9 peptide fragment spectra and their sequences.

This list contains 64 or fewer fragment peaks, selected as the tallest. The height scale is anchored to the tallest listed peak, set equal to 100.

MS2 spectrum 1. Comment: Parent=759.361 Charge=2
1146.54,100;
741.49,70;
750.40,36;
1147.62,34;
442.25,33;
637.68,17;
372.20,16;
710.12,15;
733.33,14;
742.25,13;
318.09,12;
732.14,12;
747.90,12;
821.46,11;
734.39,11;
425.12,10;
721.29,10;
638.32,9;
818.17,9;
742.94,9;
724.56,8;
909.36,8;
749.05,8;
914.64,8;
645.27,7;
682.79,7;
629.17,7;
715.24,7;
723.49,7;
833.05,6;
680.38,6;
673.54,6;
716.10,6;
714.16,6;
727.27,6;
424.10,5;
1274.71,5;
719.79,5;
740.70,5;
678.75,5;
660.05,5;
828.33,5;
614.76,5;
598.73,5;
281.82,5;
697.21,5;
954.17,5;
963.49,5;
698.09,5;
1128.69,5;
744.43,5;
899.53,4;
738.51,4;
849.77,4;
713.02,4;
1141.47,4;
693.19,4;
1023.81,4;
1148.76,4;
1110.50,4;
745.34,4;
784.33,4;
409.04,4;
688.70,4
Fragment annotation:
y7 821.46
y10 1146.54
y11 1274.71
y11^2+ 637.68
b3 372.20
b6 697.21
b7 784.33
b8 899.53
y10-H2O 1128.69
b6-NH3 680.38
b10-H2O 1141.47
p-H2O^2+ 750.40
y10 iso1 1147.62
Candidate: DQQPVESDMEIVK
Chance of being right: 90%
Modifications: none | Theoretical neutral mass: 1516.7079 Da | Bonds covered: 5 of 12 | Order taken from the database: D1-Q2, P4-E6, M9-K13

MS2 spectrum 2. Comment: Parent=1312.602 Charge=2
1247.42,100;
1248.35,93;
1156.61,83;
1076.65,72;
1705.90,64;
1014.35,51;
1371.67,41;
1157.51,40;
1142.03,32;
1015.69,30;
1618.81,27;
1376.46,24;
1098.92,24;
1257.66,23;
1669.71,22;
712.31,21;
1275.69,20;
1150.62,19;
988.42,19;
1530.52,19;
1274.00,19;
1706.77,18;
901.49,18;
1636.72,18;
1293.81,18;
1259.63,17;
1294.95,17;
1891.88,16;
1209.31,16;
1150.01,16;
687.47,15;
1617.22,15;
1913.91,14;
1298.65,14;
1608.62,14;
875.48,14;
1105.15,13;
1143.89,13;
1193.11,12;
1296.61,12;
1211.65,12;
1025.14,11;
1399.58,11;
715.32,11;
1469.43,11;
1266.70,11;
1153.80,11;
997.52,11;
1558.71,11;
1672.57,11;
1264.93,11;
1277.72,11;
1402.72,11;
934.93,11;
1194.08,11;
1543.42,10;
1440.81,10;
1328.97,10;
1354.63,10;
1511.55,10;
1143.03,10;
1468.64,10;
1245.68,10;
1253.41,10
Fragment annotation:
y6 712.31
y7 875.48
y10 1156.61
y12 1371.67
y15 1705.90
y16 1891.88
y18^2+ 1076.65
y19^2+ 1150.01
b10 1253.41
b12 1468.64
b14 1636.72
y12-NH3 1354.63
b6-H2O 715.32
b7-H2O 901.49
b8-H2O or y8 988.42
y14 or b14-H2O 1618.81
y10 iso1 1157.51
y15 iso1 1706.77
Candidate: EPVFPYWSSC[Carbamidomethyl]SQPALYSSEVYK
Chance of being right: 99%
Modifications: carbamidomethylation on C10 | Theoretical neutral mass: 2623.1941 Da | Bonds covered: 9 of 21 | Order taken from the database: E1-V3, P5-Y6, S8-C10, S11-Q12, P13-A14, S17-K22

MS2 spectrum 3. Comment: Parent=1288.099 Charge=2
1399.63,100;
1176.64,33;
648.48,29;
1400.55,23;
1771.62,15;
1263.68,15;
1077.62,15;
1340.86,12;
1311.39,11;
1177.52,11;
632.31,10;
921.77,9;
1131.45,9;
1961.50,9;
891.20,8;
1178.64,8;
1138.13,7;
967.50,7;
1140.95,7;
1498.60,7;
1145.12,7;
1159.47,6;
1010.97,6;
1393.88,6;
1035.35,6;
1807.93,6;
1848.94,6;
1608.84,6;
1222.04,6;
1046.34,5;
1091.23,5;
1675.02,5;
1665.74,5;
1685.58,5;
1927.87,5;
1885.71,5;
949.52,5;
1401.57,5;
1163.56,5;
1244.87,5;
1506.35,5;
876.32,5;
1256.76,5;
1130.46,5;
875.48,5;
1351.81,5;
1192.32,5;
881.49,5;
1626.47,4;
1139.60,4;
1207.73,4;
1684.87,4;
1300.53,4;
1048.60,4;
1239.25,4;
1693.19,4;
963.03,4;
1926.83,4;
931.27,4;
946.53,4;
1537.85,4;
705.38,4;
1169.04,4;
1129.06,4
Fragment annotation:
y6 648.48
y9 967.50
y10 1130.46
y13 1399.63
y14 1498.60
y16 1684.87
y17 1771.62
b10 1077.62
b11 1176.64
b15 1608.84
b16 1665.74
y9-H2O 949.52
b11 iso1 1177.52
y13 iso1 1400.55
Candidate: SDVPEYLSGEVPGDYGFDPFGLSK
Chance of being right: 90%
Modifications: none | Theoretical neutral mass: 2574.1802 Da | Bonds covered: 8 of 23 | Order taken from the database: S1-L7, G9-E10, P12-D14, F17-D18, P19-K24

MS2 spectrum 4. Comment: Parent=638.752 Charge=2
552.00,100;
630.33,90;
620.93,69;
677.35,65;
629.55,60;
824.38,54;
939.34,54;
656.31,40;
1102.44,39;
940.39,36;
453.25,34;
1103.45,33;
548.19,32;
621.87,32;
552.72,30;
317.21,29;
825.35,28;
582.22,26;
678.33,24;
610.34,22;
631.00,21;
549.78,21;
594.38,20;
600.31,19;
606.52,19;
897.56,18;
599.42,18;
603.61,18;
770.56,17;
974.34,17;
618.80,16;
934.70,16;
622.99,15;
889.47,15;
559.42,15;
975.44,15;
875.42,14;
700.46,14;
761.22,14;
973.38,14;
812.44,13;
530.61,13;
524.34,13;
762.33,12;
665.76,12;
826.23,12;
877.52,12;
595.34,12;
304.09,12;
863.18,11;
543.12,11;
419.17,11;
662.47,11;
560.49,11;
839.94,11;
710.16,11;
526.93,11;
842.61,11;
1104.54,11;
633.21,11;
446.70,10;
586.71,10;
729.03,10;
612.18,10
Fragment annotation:
y2 304.09
y3 419.17
y4 548.19
y5 677.35
y6 824.38
y7 939.34
y8 1102.44
y8^2+ 552.00
b4 453.25
b5 600.31
b8 973.38
b5-H2O 582.22
p-H2O^2+ 629.55
y5 iso1 678.33
y6 iso1 825.35
y7 iso1 940.39
y8 iso1 1103.45
Candidate: SSYDFEEDER
Chance of being right: 99%
Modifications: none | Theoretical neutral mass: 1275.4891 Da | Bonds covered: 7 of 9 | Order taken from the database: E9-R10

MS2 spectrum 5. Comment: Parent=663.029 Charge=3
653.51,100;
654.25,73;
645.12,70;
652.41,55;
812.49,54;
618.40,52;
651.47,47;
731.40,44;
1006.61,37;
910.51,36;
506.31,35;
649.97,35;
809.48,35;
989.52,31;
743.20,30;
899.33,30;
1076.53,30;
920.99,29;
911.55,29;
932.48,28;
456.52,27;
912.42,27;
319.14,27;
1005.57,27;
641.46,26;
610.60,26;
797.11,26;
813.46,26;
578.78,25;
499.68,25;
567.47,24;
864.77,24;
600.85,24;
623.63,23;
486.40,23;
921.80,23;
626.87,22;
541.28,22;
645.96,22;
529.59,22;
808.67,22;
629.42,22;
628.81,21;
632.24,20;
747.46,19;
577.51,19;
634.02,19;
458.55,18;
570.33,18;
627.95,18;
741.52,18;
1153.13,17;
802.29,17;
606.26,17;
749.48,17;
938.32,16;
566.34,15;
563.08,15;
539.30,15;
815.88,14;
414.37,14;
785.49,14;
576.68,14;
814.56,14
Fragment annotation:
y5 618.40
y6 731.40
y8 932.48
y9 989.52
y10 1076.53
b5 541.28
b7 741.52
b8 812.49
b9^2+ 456.52
b13^2+ 628.81
b15^2+ 743.20
b17^2+ 864.77
b18^2+ or y18-H2O^2+ 920.99
b8 iso1 813.46
Candidate: KVDVVISAVSGSNIDDQLK
Chance of being right: 99%
Modifications: none | Theoretical neutral mass: 1986.0633 Da | Bonds covered: 10 of 18 | Order taken from the database: K1-V5, I6-S7, S12-N13, D16-Q17, L18-K19

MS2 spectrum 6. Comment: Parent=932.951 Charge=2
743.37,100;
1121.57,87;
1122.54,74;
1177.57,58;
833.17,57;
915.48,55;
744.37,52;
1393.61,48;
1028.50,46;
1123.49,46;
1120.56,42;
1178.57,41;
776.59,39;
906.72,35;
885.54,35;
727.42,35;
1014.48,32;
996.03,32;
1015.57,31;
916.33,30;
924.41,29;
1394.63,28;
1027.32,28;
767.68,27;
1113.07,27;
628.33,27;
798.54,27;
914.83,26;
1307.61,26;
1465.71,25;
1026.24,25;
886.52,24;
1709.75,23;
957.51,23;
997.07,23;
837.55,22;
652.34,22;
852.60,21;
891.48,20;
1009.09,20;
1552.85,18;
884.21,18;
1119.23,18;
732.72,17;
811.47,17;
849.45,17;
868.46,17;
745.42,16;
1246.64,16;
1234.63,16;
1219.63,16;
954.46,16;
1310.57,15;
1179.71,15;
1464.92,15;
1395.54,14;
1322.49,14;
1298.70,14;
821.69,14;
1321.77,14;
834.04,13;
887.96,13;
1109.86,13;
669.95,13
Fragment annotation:
y5 628.33
y6 727.42
y7 798.54
y8 885.54
y9 1014.48
y10 1177.57
y12 1393.61
y14^2+ 776.59
y15^2+ 833.17
b16 1709.75
y8-NH3 868.46
b11-H2O 1120.56
b12-H2O 1219.63
y8 iso1 886.52
y10 iso1 1178.57
y12 iso1 1394.63
Candidate: SLLSASEYESAVEQSKH
Chance of being right: 99%
Modifications: none | Theoretical neutral mass: 1863.8850 Da | Bonds covered: 10 of 16 | Order taken from the database: S1-L2, S4-A5, S6-E7, E13-K16

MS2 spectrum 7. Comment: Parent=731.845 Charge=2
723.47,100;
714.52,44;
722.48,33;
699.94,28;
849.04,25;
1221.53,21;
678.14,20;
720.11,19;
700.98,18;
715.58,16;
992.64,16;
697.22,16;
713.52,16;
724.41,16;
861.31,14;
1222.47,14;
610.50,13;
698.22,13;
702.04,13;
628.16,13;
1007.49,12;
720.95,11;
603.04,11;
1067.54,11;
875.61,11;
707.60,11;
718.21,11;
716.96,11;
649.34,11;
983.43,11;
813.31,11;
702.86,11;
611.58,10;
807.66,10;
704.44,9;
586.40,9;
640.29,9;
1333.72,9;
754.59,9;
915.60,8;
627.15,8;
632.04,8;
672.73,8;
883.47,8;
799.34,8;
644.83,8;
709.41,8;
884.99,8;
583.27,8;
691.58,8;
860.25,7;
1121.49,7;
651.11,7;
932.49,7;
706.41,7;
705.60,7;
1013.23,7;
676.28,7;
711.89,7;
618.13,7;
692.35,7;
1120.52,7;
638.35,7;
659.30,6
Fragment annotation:
y4 583.27
y5 697.22
y6 860.25
y7 1007.49
y8 1120.52
y9 1221.53
p-H2O^2+ 722.48
y9 iso1 1222.47
Candidate: LQTLM[Oxidation]YNNM[Oxidation]FR
Chance of being right: 99%
Modifications: oxidation on M5 and oxidation on M9 | Theoretical neutral mass: 1461.6745 Da | Bonds covered: 6 of 10 | Order taken from the database: L1-Q2, N8-R11

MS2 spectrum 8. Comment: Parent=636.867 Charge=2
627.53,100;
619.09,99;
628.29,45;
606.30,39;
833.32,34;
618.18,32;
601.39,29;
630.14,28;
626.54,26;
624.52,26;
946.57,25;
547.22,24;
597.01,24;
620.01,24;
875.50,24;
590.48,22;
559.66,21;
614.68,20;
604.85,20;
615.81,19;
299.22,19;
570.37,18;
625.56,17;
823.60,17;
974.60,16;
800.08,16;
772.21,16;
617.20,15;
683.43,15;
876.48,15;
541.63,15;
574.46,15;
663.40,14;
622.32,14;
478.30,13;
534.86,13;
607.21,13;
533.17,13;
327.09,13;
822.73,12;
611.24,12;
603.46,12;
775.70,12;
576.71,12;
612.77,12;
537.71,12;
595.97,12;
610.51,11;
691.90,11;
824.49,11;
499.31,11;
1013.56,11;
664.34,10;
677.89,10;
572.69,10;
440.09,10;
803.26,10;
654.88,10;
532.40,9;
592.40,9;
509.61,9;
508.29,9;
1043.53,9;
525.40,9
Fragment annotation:
y6 590.48
y9 875.50
y10 974.60
b3 299.22
b5 499.31
b6 570.37
b7 683.43
p-H2O^2+ 627.53
y9 iso1 876.48
Candidate: NALVTAIGTLGSR
Chance of being right: 99%
Modifications: none | Theoretical neutral mass: 1271.7197 Da | Bonds covered: 5 of 12 | Order taken from the database: N1-L3, G8-R13

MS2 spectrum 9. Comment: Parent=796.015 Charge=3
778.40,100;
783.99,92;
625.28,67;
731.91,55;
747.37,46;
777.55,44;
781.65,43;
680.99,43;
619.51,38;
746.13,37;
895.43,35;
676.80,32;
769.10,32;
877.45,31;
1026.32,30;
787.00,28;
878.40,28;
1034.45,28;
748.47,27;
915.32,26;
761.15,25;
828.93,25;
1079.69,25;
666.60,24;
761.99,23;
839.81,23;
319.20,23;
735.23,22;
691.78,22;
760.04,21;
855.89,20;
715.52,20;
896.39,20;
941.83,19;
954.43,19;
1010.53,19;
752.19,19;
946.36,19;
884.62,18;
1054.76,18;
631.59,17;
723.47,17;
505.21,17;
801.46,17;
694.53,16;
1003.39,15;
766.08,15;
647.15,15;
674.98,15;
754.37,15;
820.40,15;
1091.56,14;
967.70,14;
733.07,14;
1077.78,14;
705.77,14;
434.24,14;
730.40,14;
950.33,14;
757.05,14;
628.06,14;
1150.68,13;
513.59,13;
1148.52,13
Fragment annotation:
y3 319.20
y4 434.24
y5 505.21
y6 619.51
y8 895.43
y9 1026.32
y11^2+ 628.06
y15^2+ 828.93
b8 946.36
b9 1003.39
b12^2+ 680.99
b15^2+ 884.62
b16^2+ 941.83
b18^2+ 1034.45
b6 or y7-H2O 730.40
y8 iso1 896.39
Candidate: ESRPFISEGEDLMM[Oxidation]ENADSGR
Chance of being right: 98%
Modifications: oxidation on M14 | Theoretical neutral mass: 2385.0213 Da | Bonds covered: 10 of 20 | Order taken from the database: E1-I6, S7-E8, D11-L12, M14-E15, S19-R21

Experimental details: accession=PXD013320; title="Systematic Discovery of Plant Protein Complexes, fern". Organism: Ceratopteris richardii. Protease for the digest: trypsin. Tandem mass spectra were obtained on Orbitrap Fusion. Fragment m/z values are accurate only to about 0.5.